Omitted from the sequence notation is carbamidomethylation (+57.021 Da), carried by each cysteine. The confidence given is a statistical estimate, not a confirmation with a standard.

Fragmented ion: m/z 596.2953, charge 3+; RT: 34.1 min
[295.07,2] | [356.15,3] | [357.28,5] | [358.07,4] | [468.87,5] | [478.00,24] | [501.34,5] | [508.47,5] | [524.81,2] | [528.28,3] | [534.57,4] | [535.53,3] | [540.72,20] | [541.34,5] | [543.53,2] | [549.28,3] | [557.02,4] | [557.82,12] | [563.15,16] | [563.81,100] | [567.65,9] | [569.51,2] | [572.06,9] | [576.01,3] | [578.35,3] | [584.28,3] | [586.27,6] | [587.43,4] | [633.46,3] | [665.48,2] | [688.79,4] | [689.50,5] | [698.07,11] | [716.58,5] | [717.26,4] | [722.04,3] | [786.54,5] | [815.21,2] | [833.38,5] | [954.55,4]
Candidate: S[Phospho]PKEPLTPASLSSQHK, 0.90
Calculated monoisotopic mass: 1785.8662 Da | Matched intensity: 59% | Bond coverage: 7 of 15 | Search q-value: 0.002 | Observed mass: 1785.864 Da
Ion assignments: 586.27 y5, 786.54 y7, 954.55 y9, 478.00 y9^2+, 528.28 y10^2+, 633.46 y12^2+, 698.07 y13^2+, 540.72 y15^3+, 833.38 b7, 501.34 b9^2+, 295.07 b3-98, 563.81 p-98^3+

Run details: Organism(s): Mus musculus. Experimental condition: run type: fraction series; material: testis; extract: phosphopeptides, SCX-IMAC enrichment; fraction: 12. Digest: trypsin. Tandem mass spectra were obtained on LTQ Orbitrap by means of CID fragmentation. Fragment masses are of low resolution, good to about 0.5 m/z.